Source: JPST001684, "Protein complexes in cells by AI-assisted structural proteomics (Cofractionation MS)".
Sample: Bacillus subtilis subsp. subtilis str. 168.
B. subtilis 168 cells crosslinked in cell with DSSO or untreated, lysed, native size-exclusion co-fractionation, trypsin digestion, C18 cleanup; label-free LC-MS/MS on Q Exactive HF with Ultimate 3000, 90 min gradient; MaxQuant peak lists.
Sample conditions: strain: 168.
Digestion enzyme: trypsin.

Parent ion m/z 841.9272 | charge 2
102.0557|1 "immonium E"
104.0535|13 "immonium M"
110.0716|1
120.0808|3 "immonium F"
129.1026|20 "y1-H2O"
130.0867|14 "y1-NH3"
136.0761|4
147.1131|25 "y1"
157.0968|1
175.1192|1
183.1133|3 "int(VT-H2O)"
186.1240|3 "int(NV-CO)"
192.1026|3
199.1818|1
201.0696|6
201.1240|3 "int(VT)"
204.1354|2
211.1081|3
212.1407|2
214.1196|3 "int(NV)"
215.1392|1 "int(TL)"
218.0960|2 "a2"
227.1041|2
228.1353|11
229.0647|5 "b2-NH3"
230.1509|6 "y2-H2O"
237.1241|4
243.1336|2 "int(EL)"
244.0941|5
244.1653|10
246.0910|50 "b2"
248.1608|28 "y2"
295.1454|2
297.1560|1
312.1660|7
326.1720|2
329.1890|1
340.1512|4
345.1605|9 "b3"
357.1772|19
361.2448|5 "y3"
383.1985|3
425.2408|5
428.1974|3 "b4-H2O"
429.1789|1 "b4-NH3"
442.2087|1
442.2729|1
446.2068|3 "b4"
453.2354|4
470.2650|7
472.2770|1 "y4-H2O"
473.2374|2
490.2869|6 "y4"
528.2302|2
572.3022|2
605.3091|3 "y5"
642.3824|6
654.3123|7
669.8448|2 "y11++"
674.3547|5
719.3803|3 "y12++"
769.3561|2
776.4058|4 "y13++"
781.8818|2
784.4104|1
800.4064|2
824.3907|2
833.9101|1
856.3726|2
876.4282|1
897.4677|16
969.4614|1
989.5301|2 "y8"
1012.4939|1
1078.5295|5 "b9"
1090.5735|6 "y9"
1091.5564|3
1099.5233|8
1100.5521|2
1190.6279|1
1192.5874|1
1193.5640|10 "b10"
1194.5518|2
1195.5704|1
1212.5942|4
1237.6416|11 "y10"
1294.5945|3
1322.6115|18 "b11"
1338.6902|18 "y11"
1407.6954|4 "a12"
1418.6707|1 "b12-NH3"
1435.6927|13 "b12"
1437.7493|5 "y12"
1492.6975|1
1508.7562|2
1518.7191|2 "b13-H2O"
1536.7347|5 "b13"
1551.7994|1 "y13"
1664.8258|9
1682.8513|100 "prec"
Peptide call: MNVTFTLRDDELTK
Probability correct: 0.99
Calculated mass: 1681.8345 Da
Precursor error: +3.2 ppm
Matched intensity: 68%
Bonds covered: 11 of 13
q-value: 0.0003